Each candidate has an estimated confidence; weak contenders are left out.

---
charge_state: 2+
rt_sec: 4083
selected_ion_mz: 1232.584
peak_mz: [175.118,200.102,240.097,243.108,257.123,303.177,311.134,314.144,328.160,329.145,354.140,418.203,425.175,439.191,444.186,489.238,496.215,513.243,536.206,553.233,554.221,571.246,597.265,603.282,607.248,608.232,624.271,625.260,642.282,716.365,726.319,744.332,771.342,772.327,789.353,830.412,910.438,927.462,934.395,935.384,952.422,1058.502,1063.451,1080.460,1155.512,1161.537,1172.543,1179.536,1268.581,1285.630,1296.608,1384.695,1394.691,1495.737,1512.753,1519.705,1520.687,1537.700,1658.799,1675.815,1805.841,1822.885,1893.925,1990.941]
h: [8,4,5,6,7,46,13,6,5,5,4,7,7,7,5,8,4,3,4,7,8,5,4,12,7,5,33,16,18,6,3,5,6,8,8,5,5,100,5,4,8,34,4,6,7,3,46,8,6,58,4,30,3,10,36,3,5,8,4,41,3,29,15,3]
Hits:
1. EAQQNAFYQVLNMPNLNADQR, probability 99%
Mods: none; Calculated monoisotopic mass: 2463.1601 Da; Intensity explained: 90%; Protein match: Immunoglobulin G-binding protein A (spa, P38507); Protein's organism: Staphylococcus aureus; Termini: one end was not made by the enzyme; Residues the ladder does not order: E1-Q3, Q4-N5
Annotated peaks:
m/z 927.462: y8
m/z 1285.630: y11
m/z 1172.543: y10
m/z 303.177: y2
m/z 1675.815: y14
m/z 1512.753: y13
m/z 1058.502: y9
m/z 624.271: b6-H2O
m/z 1384.695: y12
m/z 1822.885: y15
m/z 642.282: b6
m/z 625.260: b6-NH3
m/z 1893.925: y16
m/z 311.134: b3-H2O
m/z 603.282: y5
m/z 1495.737: y13-NH3
m/z 789.353: b7
m/z 1179.536: b10
m/z 554.221: b5-NH3
m/z 175.118: y1
m/z 772.327: b7-NH3
m/z 1537.700: b13
m/z 489.238: y4
m/z 553.233: b5-H2O
m/z 257.123: internal-QQ
m/z 418.203: y3
m/z 1155.512: y10-NH3
m/z 439.191: b4-H2O
m/z 314.144: internal-QNA
m/z 243.108: internal-QN
m/z 716.365: y6
m/z 771.342: b7-H2O
m/z 830.412: y7
m/z 328.160: internal-AQQ
m/z 571.246: b5
m/z 329.145: b3
m/z 910.438: y8-NH3
m/z 1520.687: b13-NH3
m/z 934.395: b8-H2O
m/z 1063.451: b9-NH3
m/z 935.384: b8-NH3
m/z 496.215: internal-NAFY
m/z 200.102: internal-AQ
m/z 1658.799: y14-NH3
m/z 1161.537: b10-H2O
m/z 1519.705: b13-H2O
m/z 1990.941: y17-NH3

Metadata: Digestion: trypsin. Fragmentation was done with HCD.